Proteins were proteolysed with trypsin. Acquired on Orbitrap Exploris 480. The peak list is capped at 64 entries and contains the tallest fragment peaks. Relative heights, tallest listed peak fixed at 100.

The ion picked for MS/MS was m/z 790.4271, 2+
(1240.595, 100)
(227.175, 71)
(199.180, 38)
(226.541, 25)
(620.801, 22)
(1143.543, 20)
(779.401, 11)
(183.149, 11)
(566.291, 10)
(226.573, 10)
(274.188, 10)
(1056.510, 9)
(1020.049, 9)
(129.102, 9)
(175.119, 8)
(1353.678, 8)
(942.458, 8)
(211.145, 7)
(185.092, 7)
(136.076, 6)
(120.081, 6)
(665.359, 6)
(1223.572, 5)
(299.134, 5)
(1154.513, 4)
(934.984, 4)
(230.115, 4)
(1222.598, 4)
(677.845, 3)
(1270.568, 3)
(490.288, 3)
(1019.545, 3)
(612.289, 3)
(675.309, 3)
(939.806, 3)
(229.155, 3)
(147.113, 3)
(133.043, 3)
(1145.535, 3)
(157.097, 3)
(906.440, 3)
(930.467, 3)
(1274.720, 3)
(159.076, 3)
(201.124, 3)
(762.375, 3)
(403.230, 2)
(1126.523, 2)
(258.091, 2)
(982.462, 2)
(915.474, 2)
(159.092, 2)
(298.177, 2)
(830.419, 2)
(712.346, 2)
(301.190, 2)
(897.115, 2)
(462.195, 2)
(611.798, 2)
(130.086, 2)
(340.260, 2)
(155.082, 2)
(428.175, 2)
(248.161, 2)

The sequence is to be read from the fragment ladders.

The precursor is at m/z 790.4271, its charge is 2+, and its neutral mass is 1578.840 Da.

For the y series, read from the C-terminus and start from water plus a proton (19.018):
y1 175.119: +156.101 = R
y2 274.188: +99.069 = V
y3 403.230: +129.042 = E
y4 566.291: +163.061 = Y
y5 665.359: +99.068 = V
y6 779.401: +114.042 = N
y8 1056.510: +277.109 = a gap, perhaps N + Y
y9 1143.543: +87.033 = S
y10 1240.595: +97.052 = P
y11 1353.678: +113.083 = L/I
Remaining mass between the last y ion and MH+: 226.17 = a mass that would fit L/I + L/I

Starting from a proton (1.007), the b series reads from the N-terminus:
b2 227.175: +226.168 = a mass that would fit L/I + L/I
b3 340.260: +113.085 = L/I

Partial sequence: [226.168]LPS[277.109]NVYEVR. L is written for L/I.

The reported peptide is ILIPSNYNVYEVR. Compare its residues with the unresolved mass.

IL weighs 226.168, for the gap of 226.168.
NY weighs 277.106, for the gap of 277.109.
Peptide mass: 1578.841 Da (calculated).

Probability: 99%
Fragment annotation: 136.08: imm. Y; 157.10: internal PS-CO; 175.12: y1; 183.15: internal IP-CO; 185.09: internal PS; 199.18: a2; 211.15: internal IP; 227.18: b2; 274.19: y2; 298.18: internal IPS; 299.13: internal PSN; 340.26: b3; 403.23: y3; 462.20: internal PSNY; 566.29: y4; 611.80: y10-H2O++; 612.29: y10-NH3++; 620.80: y10++; 665.36: y5; 675.31: internal PSNYNV; 762.38: y6-NH3; 779.40: y6; 1056.51: y8; 1126.52: y9-NH3; 1143.54: y9; 1223.57: y10-NH3; 1240.60: y10; 1353.68: y11